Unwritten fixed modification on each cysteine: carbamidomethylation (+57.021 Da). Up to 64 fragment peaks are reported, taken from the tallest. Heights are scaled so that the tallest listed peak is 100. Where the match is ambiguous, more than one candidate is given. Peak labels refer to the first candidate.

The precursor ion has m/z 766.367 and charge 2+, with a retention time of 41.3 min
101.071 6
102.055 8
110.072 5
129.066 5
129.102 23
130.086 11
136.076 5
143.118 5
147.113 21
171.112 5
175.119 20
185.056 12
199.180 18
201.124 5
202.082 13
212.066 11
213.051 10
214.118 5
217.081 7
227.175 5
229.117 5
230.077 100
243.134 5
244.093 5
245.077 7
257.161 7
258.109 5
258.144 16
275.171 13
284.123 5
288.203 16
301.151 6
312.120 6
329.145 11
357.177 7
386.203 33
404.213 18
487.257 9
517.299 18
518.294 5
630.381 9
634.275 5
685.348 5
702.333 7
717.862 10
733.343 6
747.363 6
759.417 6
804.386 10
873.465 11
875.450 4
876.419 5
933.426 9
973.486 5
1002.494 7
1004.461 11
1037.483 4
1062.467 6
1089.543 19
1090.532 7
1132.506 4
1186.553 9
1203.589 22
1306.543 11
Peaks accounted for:
147.11	y1
275.17	y2
404.21	y3
517.30	y4
630.38	y5
759.42	y6
873.47	y7
1089.54	y9
1203.59	y10
230.08	b2
329.15	b3
129.10	y1-H2O
130.09	y1-NH3
257.16	y2-H2O
258.14	y2-NH3
386.20	y3-H2O
1186.55	y10-NH3
212.07	b2-H2O
213.05	b2-NH3
312.12	b3-NH3
202.08	a2
301.15	a3
199.18	int(LI-CO)
214.12	int(NV)
217.08	int(SE)
227.18	int(LI)
243.13	int(EL)
244.09	int(EN)
258.11	int(EQ)
357.18	int(NEL)
101.07	immonium Q
102.06	immonium E
Top hit: DNVNSENELIEQK [very strong]
PTMs: none
Chemical formula: C62H102N18O27
Monoisotopic mass: 1530.7162 Da
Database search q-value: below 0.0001
From protein: Ubiquitin carboxyl-terminal hydrolase 9Y (USP9Y, O00507)
Location: 1840-1852
Order not shown by the fragments: D1-N2, S5-E6

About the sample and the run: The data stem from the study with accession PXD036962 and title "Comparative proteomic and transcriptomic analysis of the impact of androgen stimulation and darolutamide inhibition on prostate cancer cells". The sample was obtained from Homo sapiens. Proteins were digested with trypsin. Fragmentation: HCD; instrument: Q Exactive Plus.